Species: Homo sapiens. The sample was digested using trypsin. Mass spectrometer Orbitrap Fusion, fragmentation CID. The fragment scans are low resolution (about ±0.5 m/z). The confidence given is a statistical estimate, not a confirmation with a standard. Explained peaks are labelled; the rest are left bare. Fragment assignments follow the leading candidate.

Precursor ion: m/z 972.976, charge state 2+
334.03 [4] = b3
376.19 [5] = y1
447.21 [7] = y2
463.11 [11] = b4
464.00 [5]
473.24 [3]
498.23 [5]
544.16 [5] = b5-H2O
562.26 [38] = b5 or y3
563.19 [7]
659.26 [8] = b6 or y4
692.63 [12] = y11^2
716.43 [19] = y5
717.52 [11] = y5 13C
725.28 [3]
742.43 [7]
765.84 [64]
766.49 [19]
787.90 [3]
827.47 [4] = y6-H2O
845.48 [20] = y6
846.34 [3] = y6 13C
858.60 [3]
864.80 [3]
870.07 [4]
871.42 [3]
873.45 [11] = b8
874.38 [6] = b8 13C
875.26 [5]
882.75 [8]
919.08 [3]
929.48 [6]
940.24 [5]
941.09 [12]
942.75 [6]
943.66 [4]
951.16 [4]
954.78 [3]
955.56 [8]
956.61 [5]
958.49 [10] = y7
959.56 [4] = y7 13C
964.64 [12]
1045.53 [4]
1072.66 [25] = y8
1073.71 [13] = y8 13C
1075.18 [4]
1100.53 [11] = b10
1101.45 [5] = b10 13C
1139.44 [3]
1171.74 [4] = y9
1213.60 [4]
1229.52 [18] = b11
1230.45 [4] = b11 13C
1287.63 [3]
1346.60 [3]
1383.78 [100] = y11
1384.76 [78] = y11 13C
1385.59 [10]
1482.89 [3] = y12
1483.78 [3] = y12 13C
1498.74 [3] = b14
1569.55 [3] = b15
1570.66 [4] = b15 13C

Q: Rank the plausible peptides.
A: M[Oxidation]DAEVPDVNIEGPDAK[TMT6plex] [99%]

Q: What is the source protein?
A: Neuroblast differentiation-associated protein AHNAK (AHNAK, Q09666), residues 1418 to 1433.

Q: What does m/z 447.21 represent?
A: Identity of m/z 447.21: y2 - the last 2 residues (AK), charge 1+.

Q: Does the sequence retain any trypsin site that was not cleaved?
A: No missed cleavages.